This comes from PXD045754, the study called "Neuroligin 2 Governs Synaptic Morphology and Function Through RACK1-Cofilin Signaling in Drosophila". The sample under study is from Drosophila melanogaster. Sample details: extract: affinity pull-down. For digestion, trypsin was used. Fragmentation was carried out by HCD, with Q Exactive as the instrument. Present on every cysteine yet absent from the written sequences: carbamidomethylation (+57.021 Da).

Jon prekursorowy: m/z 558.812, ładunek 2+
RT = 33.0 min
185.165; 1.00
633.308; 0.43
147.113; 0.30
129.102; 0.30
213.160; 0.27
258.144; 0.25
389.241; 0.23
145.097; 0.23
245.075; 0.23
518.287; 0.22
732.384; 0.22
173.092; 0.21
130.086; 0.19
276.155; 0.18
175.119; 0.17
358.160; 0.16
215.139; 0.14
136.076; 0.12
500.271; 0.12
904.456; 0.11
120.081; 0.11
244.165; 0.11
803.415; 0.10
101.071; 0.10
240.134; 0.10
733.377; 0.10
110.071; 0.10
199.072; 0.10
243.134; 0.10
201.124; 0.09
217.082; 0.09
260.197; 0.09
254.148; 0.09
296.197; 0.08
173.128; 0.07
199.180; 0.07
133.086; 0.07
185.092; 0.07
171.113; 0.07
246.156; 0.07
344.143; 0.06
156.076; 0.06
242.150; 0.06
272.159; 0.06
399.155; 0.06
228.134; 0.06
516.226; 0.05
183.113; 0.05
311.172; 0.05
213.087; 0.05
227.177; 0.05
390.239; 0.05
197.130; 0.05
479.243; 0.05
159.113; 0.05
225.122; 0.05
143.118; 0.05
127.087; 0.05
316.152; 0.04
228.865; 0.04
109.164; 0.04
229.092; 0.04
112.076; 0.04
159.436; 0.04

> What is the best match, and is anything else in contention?
LVTAVN[Deamidated]EIEK [99%]

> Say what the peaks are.
- 129.102: y1-H2O+
- 130.086: y1-NH3+
- 143.118: internal-AV-CO
- 145.097: internal-TA-CO
- 147.113: y1+
- 171.113: internal-AV
- 173.092: internal-TA
- 173.128: internal-VT-CO
- 183.113: internal-VT-H2O
- 185.165: a2+
- 201.124: internal-VT
- 213.160: b2+
- 215.139: internal-EI-CO
- 217.082: internal-N[Deamidated]E-CO
- 225.122: internal-EI-H2O
- 243.134: internal-EI
- 245.075: internal-N[Deamidated]E
- 254.148: internal-VTA-H2O
- 258.144: y2-H2O+
- 272.159: internal-VTA
- 276.155: y2+
- 296.197: b3-H2O+
- 344.143: internal-VN[Deamidated]E
- 358.160: internal-N[Deamidated]EI
- 389.241: y3+
- 500.271: y4-H2O+
- 518.287: y4+
- 633.308: y5+
- 732.384: y6+
- 803.415: y7+
- 904.456: y8+

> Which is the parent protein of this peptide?
Arginine kinase 1 (Argk1, P48610), residues 246 to 255.

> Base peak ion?
Ion: a2+. m/z: 185.165. Corresponds to the first 2 residues (LV), charge 1+, minus CO.

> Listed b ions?
b2.